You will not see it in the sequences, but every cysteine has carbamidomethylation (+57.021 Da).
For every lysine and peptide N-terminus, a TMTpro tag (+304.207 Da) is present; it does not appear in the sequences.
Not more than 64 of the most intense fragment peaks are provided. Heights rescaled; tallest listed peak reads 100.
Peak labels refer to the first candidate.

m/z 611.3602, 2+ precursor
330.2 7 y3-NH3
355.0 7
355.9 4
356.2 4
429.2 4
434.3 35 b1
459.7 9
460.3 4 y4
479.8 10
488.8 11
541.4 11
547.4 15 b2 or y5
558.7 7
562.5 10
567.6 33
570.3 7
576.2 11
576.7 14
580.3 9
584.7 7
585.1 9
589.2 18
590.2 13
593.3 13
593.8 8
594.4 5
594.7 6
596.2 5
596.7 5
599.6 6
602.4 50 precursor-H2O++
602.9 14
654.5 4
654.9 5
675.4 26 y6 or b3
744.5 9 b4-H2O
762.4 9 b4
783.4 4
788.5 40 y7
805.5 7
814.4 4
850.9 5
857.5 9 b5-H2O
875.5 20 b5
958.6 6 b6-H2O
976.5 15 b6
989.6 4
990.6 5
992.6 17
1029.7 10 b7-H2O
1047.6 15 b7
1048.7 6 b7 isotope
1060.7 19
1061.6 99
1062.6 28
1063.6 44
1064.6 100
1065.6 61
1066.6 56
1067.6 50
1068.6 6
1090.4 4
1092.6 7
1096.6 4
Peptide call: ELQSLTAR
Probability correct: 0.99
Chemical formula: C46[13C]7H93N13[15N]2O17; Intensity explained: 26%; Bond coverage: 5 of 7; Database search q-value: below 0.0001; Species: Streptomyces formicae; Observed mass: 1220.706 Da; Order not fixed by the main ion series: L2-S4

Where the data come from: Taxonomy: Streptomyces formicae. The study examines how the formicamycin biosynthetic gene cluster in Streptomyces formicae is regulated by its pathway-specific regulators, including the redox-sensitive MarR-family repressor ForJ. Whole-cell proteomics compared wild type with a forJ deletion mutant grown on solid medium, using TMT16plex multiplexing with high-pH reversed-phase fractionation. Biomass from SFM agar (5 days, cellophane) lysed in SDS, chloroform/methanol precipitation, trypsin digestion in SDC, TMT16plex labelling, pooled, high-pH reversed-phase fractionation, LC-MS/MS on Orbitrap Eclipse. Conditions of this sample: material: whole-cell biomass; medium: SFM agar; time: 5 days growth. Enzymatic digestion was performed using trypsin. Fragmentation was carried out by CID, with Orbitrap Eclipse as the instrument. Fragment tolerance: 0.5 m/z.